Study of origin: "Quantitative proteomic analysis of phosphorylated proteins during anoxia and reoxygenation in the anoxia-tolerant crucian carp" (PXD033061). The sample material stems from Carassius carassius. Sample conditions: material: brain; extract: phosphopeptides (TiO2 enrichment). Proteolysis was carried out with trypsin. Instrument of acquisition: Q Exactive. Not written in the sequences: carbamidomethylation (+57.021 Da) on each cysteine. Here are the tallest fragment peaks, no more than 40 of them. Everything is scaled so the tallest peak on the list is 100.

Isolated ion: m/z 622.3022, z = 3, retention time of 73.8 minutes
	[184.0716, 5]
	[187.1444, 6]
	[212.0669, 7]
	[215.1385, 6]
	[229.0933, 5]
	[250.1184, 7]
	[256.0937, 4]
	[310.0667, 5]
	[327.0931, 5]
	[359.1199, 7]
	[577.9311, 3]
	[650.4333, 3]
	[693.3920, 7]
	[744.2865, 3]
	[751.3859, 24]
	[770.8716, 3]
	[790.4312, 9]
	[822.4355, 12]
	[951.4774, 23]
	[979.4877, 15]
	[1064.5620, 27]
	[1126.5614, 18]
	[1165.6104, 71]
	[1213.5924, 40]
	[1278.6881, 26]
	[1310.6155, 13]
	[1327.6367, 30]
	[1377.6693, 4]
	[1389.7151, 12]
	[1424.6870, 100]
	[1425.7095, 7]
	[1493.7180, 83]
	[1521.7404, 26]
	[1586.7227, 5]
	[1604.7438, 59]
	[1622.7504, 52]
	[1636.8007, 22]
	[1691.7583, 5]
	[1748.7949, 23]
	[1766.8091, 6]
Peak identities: y6 at 693.3920, y7 at 822.4355, y8 at 951.4774, y9 at 1064.5620, y10 at 1165.6104, y11 at 1278.6881, y14 at 1636.8007, b2 at 229.0933, y12-NH3 at 1389.7151, b2-NH3 at 212.0669, b3-NH3 at 327.0931, DDQ internal at 359.1199
Leading candidate: NNDDQITLEEFKEAAK [90%]
Formula: C79H125N21O31 | Error: -0.1 ppm | Backbone bonds with an ion: 7 of 15 | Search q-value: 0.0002 | Protein match: Visinin-like protein 1 (vsnl1a, A0A6P6RMG0) | Protein positions: 161-176